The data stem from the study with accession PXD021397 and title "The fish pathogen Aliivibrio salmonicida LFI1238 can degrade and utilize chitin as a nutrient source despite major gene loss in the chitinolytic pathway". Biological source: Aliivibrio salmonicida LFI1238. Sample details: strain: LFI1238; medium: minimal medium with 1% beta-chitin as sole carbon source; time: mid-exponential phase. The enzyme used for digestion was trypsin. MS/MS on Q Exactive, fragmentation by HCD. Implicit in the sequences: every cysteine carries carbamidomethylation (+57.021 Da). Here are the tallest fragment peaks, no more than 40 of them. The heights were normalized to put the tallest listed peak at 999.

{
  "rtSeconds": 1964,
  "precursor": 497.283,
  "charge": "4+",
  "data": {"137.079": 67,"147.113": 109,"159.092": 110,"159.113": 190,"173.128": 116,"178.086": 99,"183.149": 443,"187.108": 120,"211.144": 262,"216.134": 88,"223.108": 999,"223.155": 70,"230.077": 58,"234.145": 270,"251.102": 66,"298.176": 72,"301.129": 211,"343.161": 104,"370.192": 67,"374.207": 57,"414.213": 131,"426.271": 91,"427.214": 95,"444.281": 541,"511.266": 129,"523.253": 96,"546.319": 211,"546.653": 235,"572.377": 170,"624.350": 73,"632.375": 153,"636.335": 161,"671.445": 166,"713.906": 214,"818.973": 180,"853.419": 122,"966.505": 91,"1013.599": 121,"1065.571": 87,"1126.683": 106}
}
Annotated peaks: y1 (147.113), y2 (234.145), y4 (444.281), y5 (572.377), y6 (671.445), y9 (1013.599), y10 (1126.683), y11²⁺ (632.375), y12²⁺ (713.906), y14²⁺ (818.973), y14³⁺ (546.319), b2 (187.108), y2-H2O (216.134), y4-H2O (426.271), a2 (159.113), int. PI-CO (183.149), int. PI (211.144), int. SY-CO (223.108), int. DN (230.077), int. SY (251.102), int. PIS (298.176), int. YH (301.129), int. IDN (343.161), int. YPI (374.207), int. IYH (414.213), int. PIYH (511.266), int. PIYHI (624.350), y14³⁺ isotope (546.653)
Proposed peptide: VSYPIYHIDNIVKPISK (very high)
Formula: C94H148N22O25
Theoretical neutral mass: 1985.0986 Da
Protein's organism: Aliivibrio salmonicida
Neutral mass: 1985.103 Da